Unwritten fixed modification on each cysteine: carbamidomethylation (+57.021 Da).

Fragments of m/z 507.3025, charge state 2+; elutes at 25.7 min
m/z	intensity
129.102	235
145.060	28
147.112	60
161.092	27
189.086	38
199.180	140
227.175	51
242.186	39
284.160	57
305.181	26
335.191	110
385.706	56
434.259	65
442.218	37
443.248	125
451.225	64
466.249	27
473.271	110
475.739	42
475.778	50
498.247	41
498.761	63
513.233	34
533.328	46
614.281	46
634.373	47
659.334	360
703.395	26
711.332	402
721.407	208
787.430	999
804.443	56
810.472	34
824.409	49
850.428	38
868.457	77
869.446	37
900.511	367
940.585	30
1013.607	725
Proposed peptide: ILKGEPATGK (0.99)
Molecular formula: C45H80N12O14
Precursor error: -1.2 ppm
Share of listed intensity explained: 49%
Cleavages seen: 7 of 9
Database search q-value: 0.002
From protein: Vesicle-fusing ATPase (NSF, P46459)
Organism: Homo sapiens
Matched peaks: 147.112 -> y1; 305.181 -> y3; 473.271 -> y5; 659.334 -> y7; 787.430 -> y8; 900.511 -> y9; 227.175 -> b2; 810.472 -> b8; 129.102 -> y1-18; 385.706 -> y8-17^2; 199.180 -> a2; 242.186 -> internal LK
Probably co-isolated: GSM(+15.99)STVVSTK (2+), giving 145.060 -> b2; 335.191 -> y3; 434.259 -> y4; 533.328 -> y5; 634.373 -> y6; 721.407 -> y7

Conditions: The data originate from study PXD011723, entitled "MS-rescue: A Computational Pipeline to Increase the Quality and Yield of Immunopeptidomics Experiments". Sampled organism(s): Homo sapiens. Immunopeptidomics of the Jurkat T-cell leukemia line, in which HLA class I peptides were isolated after cell lysis with different detergents at concentrations above or below their critical micelle concentration. The data serve to test a computational pipeline that refines peptide-spectrum assignment using the HLA allele binding specificities of the cell line. Detergent lysis, W6/32 anti-HLA class I immunoprecipitation, acid elution, reversed-phase prefractionation pooled into two fractions (odd/even), nano-UPLC-MS/MS on Orbitrap Fusion Lumos, unspecific cleavage, label-free. The sample: strain: Jurkat; material: cells; health: T-cell acute lymphoblastic leukemia; treatment: lysis with sodium deoxycholate; dose: 0.25% (w/v); extract: HLA class I immunoprecipitation (W6/32); fraction: pooled even fractions. Protease treatment was omitted before the peptides were measured. The mass spectrometer was Orbitrap Fusion Lumos.